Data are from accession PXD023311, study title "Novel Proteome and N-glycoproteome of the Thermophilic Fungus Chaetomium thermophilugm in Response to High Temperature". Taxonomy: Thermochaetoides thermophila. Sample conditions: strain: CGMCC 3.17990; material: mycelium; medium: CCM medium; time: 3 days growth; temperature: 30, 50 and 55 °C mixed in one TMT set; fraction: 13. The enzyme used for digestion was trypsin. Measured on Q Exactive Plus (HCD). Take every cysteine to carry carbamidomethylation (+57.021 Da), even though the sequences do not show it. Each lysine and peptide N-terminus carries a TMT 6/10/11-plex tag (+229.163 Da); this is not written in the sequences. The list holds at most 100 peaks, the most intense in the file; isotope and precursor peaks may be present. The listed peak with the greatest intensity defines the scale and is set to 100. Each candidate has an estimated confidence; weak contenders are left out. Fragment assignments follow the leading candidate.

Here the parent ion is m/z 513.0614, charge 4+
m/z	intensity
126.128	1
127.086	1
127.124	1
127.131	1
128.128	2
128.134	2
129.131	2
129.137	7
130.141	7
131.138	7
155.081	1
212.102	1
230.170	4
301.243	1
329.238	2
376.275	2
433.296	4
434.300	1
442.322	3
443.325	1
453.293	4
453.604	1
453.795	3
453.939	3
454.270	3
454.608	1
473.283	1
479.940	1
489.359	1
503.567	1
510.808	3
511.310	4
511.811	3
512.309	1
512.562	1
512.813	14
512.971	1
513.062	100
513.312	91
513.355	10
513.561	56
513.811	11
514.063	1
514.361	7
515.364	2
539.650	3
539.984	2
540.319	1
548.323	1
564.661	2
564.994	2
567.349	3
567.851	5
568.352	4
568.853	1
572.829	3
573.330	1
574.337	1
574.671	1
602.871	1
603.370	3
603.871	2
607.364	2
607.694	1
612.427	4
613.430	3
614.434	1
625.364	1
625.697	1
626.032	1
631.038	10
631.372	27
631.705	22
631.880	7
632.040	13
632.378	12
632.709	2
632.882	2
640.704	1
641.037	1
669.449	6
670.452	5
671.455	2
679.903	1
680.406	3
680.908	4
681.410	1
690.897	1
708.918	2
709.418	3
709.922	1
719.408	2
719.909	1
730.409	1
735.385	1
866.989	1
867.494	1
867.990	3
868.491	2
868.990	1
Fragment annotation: -
Call: no confident match
Measured neutral mass: 2048.216 Da